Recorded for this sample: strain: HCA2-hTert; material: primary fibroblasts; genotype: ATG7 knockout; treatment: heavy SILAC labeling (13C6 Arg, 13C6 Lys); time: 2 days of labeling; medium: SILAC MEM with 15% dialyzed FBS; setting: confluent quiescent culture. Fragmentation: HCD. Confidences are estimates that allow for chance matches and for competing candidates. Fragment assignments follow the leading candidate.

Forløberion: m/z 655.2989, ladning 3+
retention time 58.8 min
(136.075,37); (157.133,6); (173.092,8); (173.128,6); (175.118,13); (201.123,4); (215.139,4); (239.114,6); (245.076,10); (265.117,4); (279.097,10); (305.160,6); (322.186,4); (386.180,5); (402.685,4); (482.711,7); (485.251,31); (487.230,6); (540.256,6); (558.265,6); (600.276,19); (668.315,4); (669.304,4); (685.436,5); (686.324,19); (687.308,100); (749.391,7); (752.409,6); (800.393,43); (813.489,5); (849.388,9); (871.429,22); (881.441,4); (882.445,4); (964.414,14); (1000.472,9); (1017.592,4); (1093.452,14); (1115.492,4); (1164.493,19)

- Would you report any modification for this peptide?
  The answer is no.

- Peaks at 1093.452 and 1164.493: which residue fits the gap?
  The match is alanine (A): gap 71.041, residue mass 71.037.

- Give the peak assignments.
  136.075	imm. Y
173.092	int TA
173.128	int IS-CO
175.118	y1
201.123	int IS
239.114	int TH
245.076	int DE
279.097	int YD
305.160	y2-NH3
322.186	y2
386.180	b3
482.711	b8++
485.251	y3
487.230	b4
540.256	b5-H2O
558.265	b5
600.276	y4
668.315	b6-H2O
669.304	b6-NH3
686.324	b6
687.308	y5
800.393	y6
849.388	b7
871.429	y7
964.414	b8
1000.472	y8
1093.452	b9
1115.492	y9
1164.493	b10

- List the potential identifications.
  FTHTAQYDEAISDYFR
Confidence: 0.99